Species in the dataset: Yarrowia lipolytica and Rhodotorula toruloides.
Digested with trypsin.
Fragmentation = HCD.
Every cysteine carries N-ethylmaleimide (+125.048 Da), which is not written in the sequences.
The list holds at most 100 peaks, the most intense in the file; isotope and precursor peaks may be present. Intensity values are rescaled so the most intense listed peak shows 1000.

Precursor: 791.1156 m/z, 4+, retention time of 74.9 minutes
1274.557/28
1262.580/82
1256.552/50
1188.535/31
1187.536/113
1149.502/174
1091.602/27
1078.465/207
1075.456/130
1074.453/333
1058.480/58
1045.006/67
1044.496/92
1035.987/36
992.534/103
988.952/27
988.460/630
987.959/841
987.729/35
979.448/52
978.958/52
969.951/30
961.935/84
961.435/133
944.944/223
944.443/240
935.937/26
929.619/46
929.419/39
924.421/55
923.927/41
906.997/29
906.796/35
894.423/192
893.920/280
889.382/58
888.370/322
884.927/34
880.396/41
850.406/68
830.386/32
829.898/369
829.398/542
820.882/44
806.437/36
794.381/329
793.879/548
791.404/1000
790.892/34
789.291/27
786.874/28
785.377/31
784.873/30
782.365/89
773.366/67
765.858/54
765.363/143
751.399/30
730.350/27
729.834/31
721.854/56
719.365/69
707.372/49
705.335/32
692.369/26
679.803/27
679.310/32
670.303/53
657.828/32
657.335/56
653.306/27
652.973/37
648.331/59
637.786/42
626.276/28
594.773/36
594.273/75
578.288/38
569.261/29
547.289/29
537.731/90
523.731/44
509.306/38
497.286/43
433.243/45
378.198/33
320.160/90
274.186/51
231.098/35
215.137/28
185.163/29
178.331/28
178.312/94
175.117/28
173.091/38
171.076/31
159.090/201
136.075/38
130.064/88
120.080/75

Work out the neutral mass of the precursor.
M = (m/z − 1.00728) × 4 = 3160.433 Da.

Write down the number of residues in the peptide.
Residue count: 29.

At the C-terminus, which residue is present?
Residue: lysine (K).

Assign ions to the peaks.
657.335 y11²⁺ | 721.854 y12²⁺ | 765.363 y13²⁺ | 793.879 y14²⁺ | 829.398 y15²⁺ | 893.920 y16²⁺ | 944.443 y17²⁺ | 987.959 y18²⁺ | 1044.496 y19²⁺ | 569.261 b6 | 626.276 b7 | 888.370 b9 | 1074.453 b10 | 1187.536 b11 | 1274.557 b12 | 648.331 y11-H2O²⁺ | 784.873 y14-H2O²⁺ | 820.882 y15-NH3²⁺ | 935.937 y17-NH3²⁺ | 978.958 y18-H2O²⁺ | 1035.987 y19-NH3²⁺ | 1256.552 b12-H2O | 231.098 int. TE | 120.080 imm(F) | 159.090 imm(W) | 765.858 y13²⁺ M+1 | 785.377 y14-H2O²⁺ M+1 | 794.381 y14²⁺ M+1 | 829.898 y15²⁺ M+1 | 889.382 b9 M+1 | 894.423 y16²⁺ M+1 | 944.944 y17²⁺ M+1 | 988.460 y18²⁺ M+1 | 1045.006 y19²⁺ M+1 | 1075.456 b10 M+1 | 1188.535 b11 M+1

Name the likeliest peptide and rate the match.
VPDGAEGFDWLSTEAGSESAGREFESFRK
Est. probability: 0.98